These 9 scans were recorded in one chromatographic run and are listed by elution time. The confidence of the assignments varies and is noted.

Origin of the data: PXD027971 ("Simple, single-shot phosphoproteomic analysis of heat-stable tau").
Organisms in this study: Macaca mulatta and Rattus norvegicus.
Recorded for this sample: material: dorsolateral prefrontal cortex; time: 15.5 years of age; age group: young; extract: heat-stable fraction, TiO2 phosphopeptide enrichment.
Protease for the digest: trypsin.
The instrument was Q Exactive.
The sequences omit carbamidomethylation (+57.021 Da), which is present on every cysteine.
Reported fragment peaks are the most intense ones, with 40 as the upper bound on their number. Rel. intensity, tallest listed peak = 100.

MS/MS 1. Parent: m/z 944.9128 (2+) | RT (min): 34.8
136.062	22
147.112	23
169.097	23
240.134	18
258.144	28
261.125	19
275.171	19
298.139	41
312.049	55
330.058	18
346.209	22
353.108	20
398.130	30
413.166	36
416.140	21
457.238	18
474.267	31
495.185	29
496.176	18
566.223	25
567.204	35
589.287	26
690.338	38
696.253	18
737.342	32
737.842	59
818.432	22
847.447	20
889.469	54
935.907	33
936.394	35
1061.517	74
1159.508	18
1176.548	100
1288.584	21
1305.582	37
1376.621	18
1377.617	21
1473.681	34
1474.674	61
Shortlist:
1. DAN[+0.9840]NPAEDGDAKTDQAQK (50%)
2. DANN[+0.9840]PAEDGDAKTDQAQK (45%)
Too few site-determining ions to place the modification firmly.
Protein: Non-histone chromosomal protein HMG-17 (Hmgn2, P18437); Neutral mass: 1887.811 Da
Annotation (first sequence):
| m/z | ion |
|---|---|
| 147.112 | y1 |
| 275.171 | y2 |
| 346.209 | y3 |
| 474.267 | y4 |
| 589.287 | y5 |
| 690.338 | y6 |
| 818.432 | y7 |
| 889.469 | y8 |
| 1061.517 | y10 |
| 1176.548 | y11 |
| 1305.582 | y12 |
| 1376.621 | y13 |
| 1473.681 | y14 |
| 737.342 | y14^2+ |
| 416.140 | b4 |
| 258.144 | y2-NH3 |
| 457.238 | y4-NH3 |
| 1159.508 | y11-NH3 |
| 398.130 | b4-H2O |
| 495.185 | b5-H2O |
| 566.223 | b6-H2O |
| 567.204 | b6-NH3 |
| 696.253 | b7-NH3 |
| 935.907 | p-H2O^2+ |
| 936.394 | p-NH3^2+ |
| 169.097 | int. PA |
| 298.139 | int. PAE |
| 413.166 | int. PAED |
| 1377.617 | y13 13C |

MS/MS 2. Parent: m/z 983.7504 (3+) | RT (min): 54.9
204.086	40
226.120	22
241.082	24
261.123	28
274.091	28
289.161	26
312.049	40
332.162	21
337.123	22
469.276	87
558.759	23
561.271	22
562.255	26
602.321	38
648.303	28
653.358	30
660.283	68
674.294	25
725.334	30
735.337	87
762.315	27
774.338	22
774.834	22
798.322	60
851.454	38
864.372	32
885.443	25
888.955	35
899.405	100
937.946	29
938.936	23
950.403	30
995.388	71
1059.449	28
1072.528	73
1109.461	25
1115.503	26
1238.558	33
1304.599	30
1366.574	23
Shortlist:
1. ASDEKEPAAPAS[+79.9663]PAPS[+79.9663]PAPS[+79.9663]PTPSPPQK (80%)
Neutral mass: 2948.229 Da
Annotation:
| m/z | ion |
|---|---|
| 469.276 | y4 |
| 653.358 | y6 |
| 851.454 | y8 |
| 1115.503 | y10 |
| 774.338 | y14^2+ |
| 660.283 | b6 |
| 899.405 | b9 |
| 725.334 | y14-H3PO4^2+ |
| 1304.599 | b14-H3PO4 |
| 774.834 | y14^2+ 13C |

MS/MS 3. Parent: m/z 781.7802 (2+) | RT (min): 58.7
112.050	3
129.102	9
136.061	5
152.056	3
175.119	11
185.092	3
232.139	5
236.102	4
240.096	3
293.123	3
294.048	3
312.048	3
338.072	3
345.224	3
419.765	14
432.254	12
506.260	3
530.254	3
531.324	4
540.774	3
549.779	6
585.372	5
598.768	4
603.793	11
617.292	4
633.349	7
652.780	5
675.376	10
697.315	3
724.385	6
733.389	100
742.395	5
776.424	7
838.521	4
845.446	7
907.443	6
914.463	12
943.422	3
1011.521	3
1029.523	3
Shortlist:
1. TS[+79.9663]S[+79.9663]PSS[+79.9663]TGSVSLGR (70%)
2. T[+79.9663]SS[+79.9663]PSS[+79.9663]TGSVSLGR (25%)
Too few site-determining ions to place the modification firmly.
Neutral mass: 1561.546 Da
Annotation (first sequence):
| m/z | ion |
|---|---|
| 175.119 | y1 |
| 232.139 | y2 |
| 345.224 | y3 |
| 432.254 | y4 |
| 531.324 | y5 |
| 675.376 | y7 |
| 776.424 | y8 |
| 943.422 | y9 |
| 845.446 | y9-H3PO4 |
| 1029.523 | y11-H3PO4 |
| 598.768 | y12-H3PO4^2+ |
| 338.072 | b3-H3PO4 |

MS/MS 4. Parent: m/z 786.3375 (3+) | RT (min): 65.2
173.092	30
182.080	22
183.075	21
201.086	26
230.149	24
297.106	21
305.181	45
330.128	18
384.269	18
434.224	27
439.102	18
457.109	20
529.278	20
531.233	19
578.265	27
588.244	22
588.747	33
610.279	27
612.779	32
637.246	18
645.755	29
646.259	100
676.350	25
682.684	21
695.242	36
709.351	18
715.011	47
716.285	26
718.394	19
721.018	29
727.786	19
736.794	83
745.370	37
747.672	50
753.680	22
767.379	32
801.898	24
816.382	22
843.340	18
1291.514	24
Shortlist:
1. EAETKS[+79.9663]PLVS[+79.9663]PSKS[+79.9663]LEEGTK (80%)
Neutral mass: 2355.991 Da
Annotation:
| m/z | ion |
|---|---|
| 305.181 | y3 |
| 434.224 | y4 |
| 676.350 | y6 |
| 843.340 | y7 |
| 578.265 | y10^2+ |
| 201.086 | b2 |
| 330.128 | b3 |
| 230.149 | y2-H2O |
| 745.370 | y7-H3PO4 |
| 529.278 | y10-H3PO4^2+ |
| 612.779 | y11-H3PO4^2+ |
| 767.379 | y14-H3PO4^2+ |
| 183.075 | b2-H2O |
| 173.092 | a2 |
| 753.680 | p-H3PO4^3+ |

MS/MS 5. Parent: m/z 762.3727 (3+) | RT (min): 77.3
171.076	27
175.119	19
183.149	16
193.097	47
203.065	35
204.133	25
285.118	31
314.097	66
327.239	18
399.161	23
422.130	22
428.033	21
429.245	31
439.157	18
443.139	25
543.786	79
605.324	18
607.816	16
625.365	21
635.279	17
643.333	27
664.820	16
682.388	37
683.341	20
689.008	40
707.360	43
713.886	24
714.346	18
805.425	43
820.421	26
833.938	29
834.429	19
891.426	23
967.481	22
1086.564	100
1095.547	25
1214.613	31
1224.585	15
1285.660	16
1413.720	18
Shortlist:
1. GYP[+15.9949]GNNGPVGAAGAP[+15.9949]GPHGPVGPAGK (35%)
Neutral mass: 2284.096 Da
Annotation:
| m/z | ion |
|---|---|
| 204.133 | y2 |
| 429.245 | y5 |
| 625.365 | y7 |
| 682.388 | y8 |
| 1086.564 | y12 |
| 543.786 | y12^2+ |
| 1214.613 | y14 |
| 607.816 | y14^2+ |
| 1285.660 | y15 |
| 643.333 | y15^2+ |
| 1413.720 | y17 |
| 707.360 | y17^2+ |
| 805.425 | y19^2+ |
| 833.938 | y20^2+ |
| 689.008 | y24^3+ |
| 193.097 | a2 |
| 171.076 | int. P[+15.9949]G |
| 285.118 | int. P[+15.9949]GN |
| 399.161 | int. P[+15.9949]GNN |

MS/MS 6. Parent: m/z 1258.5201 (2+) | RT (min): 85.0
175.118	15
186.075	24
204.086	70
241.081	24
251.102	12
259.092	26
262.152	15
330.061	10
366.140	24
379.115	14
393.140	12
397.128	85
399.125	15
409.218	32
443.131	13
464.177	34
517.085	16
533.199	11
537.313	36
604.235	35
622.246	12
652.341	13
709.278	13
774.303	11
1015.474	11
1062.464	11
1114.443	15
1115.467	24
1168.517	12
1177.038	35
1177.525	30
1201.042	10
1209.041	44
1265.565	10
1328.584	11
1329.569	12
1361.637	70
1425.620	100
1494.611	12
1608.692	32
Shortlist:
1. DYNASASTIS[+79.9663]PPSSM[+15.9949]EEDKFSR isolated at M+1 (85%)
2. DYNASAST[+79.9663]ISPPSSM[+15.9949]EEDKFSR isolated at M+1 (10%)
Too few site-determining ions to place the modification firmly.
Calculated monoisotopic mass: 2514.0258 Da; Matched intensity: 46%; Neutral mass: 2515.026 Da (M+1 peak)
Annotation (first sequence):
| m/z | ion |
|---|---|
| 175.118 | y1 |
| 262.152 | y2 |
| 409.218 | y3 |
| 537.313 | y4 |
| 652.341 | y5 |
| 1328.584 | y11 |
| 1425.620 | y12 |
| 393.140 | b3 |
| 464.177 | b4 |
| 622.246 | b6 |
| 709.278 | b7 |
| 1361.637 | y12-CH4SO |
| 533.199 | b5-H2O |
| 604.235 | b6-H2O |
| 251.102 | a2 |
| 1209.041 | p-H3PO4^2+ |

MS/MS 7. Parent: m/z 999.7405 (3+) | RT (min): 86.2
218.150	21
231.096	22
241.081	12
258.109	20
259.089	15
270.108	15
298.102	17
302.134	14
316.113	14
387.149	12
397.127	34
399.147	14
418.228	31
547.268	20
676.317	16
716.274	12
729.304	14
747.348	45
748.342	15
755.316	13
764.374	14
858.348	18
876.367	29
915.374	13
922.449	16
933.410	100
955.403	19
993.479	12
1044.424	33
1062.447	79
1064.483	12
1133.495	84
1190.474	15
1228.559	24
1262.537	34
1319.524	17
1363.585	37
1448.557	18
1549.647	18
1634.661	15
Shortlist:
1. EGSSEKEEGEQEEGETEAEGEAEEAEAK (75%)
Neutral mass: 2996.200 Da
Annotation:
| m/z | ion |
|---|---|
| 218.150 | y2 |
| 418.228 | y4 |
| 547.268 | y5 |
| 676.317 | y6 |
| 747.348 | y7 |
| 933.410 | y9 |
| 1062.447 | y10 |
| 1133.495 | y11 |
| 1262.537 | y12 |
| 1363.585 | y13 |
| 1549.647 | y15 |
| 876.367 | b8 |
| 1190.474 | b11 |
| 1319.524 | b12 |
| 1448.557 | b13 |
| 1634.661 | b15 |
| 729.304 | b7-H2O |
| 858.348 | b8-H2O |
| 915.374 | b9-H2O |
| 1044.424 | b10-H2O |
| 716.274 | b13-NH3^2+ |
| 231.096 | int. ET |
| 258.109 | int. EQ |
| 298.102 | int. EEG-H2O |
| 302.134 | int. TEA |
| 316.113 | int. EEG |
| 387.149 | int. EQE |

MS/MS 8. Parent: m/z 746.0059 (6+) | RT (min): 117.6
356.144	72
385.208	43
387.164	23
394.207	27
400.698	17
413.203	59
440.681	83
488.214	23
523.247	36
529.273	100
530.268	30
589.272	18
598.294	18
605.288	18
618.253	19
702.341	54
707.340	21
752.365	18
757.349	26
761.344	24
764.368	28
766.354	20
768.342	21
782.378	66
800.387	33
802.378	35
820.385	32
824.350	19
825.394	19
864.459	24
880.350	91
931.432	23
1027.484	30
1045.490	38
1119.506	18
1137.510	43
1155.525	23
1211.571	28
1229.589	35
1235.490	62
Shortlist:
1. EFQTGKEPQPSPPAQETGYSTLAQSYPSDLPEEPSS[+79.9663]PQER isolated at M+1 (55%)
Neutral mass: 4469.992 Da (M+1 peak)
Annotation:
| m/z | ion |
|---|---|
| 529.273 | y4 |
| 880.350 | y7 |
| 440.681 | y7^2+ |
| 1235.490 | y10 |
| 618.253 | y10^2+ |
| 824.350 | y14^2+ |
| 820.385 | b7 |
| 1045.490 | b9 |
| 523.247 | b9^2+ |
| 1229.589 | b11 |
| 598.294 | y5-H3PO4 |
| 782.378 | y7-H3PO4 |
| 1137.510 | y10-H3PO4 |
| 387.164 | b3-H2O |
| 488.214 | b4-H2O |
| 802.378 | b7-H2O |
| 1027.484 | b9-H2O |
| 1211.571 | b11-H2O |
| 356.144 | int. PEE |
| 394.207 | int. PPAQ |
| 413.203 | int. PSDL |

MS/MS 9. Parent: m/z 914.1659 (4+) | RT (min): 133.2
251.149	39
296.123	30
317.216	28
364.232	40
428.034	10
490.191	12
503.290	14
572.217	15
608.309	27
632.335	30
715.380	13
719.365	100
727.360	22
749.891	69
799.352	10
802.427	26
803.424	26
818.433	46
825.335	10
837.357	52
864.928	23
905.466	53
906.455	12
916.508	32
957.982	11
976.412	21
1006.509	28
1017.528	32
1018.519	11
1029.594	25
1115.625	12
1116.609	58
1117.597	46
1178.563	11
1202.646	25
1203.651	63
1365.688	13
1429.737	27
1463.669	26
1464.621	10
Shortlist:
1. TQQLHPVLQKPS[+79.9663]VFGDDSDDDDETSVSESLQR isolated at M+1 (40%)
2. TQQLHPVLQKPSVFGDDS[+79.9663]DDDDETSVSESLQR isolated at M+1 (15%)
3. T[+79.9663]QQLHPVLQKPSVFGDDSDDDDETSVSESLQR isolated at M+1 (5%)
Too few site-determining ions to place the modification firmly.
Neutral mass: 3652.634 Da (M+1 peak)
Annotation (first sequence):
| m/z | ion |
|---|---|
| 503.290 | y4 |
| 632.335 | y5 |
| 719.365 | y6 |
| 818.433 | y7 |
| 905.466 | y8 |
| 1006.509 | y9 |
| 608.309 | b5 |